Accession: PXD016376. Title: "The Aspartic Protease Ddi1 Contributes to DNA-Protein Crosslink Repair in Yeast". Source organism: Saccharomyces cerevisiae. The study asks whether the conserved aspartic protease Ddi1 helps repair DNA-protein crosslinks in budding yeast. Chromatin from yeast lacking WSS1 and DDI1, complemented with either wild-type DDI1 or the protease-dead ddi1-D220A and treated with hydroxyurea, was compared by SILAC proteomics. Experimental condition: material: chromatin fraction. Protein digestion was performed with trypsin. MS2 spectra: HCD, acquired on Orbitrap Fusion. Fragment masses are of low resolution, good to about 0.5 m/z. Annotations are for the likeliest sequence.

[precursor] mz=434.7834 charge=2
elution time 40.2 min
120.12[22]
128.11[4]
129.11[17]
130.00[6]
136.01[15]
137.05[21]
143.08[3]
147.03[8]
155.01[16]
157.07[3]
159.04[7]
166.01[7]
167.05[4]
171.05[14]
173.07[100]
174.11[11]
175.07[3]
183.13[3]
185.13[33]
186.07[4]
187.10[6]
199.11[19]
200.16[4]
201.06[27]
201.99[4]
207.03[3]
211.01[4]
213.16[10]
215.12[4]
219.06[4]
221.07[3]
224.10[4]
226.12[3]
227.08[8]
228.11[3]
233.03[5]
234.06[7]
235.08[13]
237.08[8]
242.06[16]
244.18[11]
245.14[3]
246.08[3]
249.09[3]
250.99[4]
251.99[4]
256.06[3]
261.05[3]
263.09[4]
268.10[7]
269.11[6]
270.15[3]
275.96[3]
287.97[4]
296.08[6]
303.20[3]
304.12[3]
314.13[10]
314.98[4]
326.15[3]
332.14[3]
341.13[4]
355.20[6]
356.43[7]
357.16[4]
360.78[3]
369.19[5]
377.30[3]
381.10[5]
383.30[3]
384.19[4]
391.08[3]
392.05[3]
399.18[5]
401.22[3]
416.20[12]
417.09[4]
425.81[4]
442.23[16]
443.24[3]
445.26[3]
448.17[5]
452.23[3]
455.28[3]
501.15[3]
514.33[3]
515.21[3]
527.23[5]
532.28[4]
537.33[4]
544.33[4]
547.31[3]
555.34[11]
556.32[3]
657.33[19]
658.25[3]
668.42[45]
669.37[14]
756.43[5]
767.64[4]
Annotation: 155.01 -> y(1) +K[+8.0142] | 242.06 -> y(2) +S | 355.20 -> y(3) +L | 442.23 -> y(4) +S | 555.34 -> y(5) +I | 668.42 -> y(6) +L | 201.06 -> b(2) +TV | 314.13 -> b(3) +L | 514.33 -> b(5) +IS | 137.05 -> y(1)-H2O | 224.10 -> y(2)-H2O | 537.33 -> y(5)-H2O | 183.13 -> b(2)-H2O | 173.07 -> a(2) | 443.24 -> y(4) M+1 | 556.32 -> y(5) M+1 | 669.37 -> y(6) M+1
Likeliest peptide: TVLISLSK[+8.0142], probability 0.99
Modifications: a heavy SILAC label on K8 | Elemental formula: C33[13C]6H73N7[15N]2O12 | Calculated mass: 867.5521 Da | Mass error: +0.2 ppm | Cleavages seen: 6 of 7 | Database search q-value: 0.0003 | Species: Saccharomyces cerevisiae | Order not shown by the fragments: T1-V2